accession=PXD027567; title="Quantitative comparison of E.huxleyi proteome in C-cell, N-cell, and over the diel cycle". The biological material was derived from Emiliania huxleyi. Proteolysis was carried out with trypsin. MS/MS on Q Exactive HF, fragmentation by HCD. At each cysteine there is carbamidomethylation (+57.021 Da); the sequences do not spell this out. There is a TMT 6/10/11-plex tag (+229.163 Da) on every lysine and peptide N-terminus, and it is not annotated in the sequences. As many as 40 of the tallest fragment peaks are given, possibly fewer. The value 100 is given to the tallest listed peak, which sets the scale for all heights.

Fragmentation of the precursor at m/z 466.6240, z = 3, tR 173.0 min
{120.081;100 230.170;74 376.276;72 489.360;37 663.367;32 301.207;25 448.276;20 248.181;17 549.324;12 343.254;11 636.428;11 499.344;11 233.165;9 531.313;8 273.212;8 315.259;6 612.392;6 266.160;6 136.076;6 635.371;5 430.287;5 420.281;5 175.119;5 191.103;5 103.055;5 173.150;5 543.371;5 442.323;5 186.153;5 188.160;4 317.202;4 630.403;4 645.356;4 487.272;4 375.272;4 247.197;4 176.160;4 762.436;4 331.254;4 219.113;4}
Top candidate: AFTNVFIK 0.99
Modified residues: only the fixed ones; Elemental formula: C62[13C]8H110N12[15N]2O15; Precursor mass error: +1.3 ppm; Intensity explained: 74%; Bond coverage: 7 of 7; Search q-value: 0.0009; Precursor neutral mass: 1396.850 Da
Ion assignments:
{120.081;100 [F immonium] 230.170;74 [cleaved tag] 376.276;72 [y1] 489.360;37 [y2] 663.367;32 [b4] 301.207;25 [b1] 448.276;20 [b2] 248.181;17 [unknown] 549.324;12 [b3] 343.254;11 [unknown] 636.428;11 [y3] 499.344;11 [unknown] 233.165;9 [unknown] 531.313;8 [b3-H2O] 273.212;8 [a1] 315.259;6 [unknown] 612.392;6 [unknown] 266.160;6 [unknown] 136.076;6 [unknown] 635.371;5 [a4] 430.287;5 [unknown] 420.281;5 [a2] 175.119;5 [unknown] 191.103;5 [unknown] 103.055;5 [unknown] 173.150;5 [unknown] 543.371;5 [unknown] 442.323;5 [unknown] 186.153;5 [unknown] 188.160;4 [unknown] 317.202;4 [unknown] 630.403;4 [unknown] 645.356;4 [b4-H2O] 487.272;4 [unknown] 375.272;4 [unknown] 247.197;4 [unknown] 176.160;4 [unknown] 762.436;4 [b5] 331.254;4 [unknown] 219.113;4 [unknown]}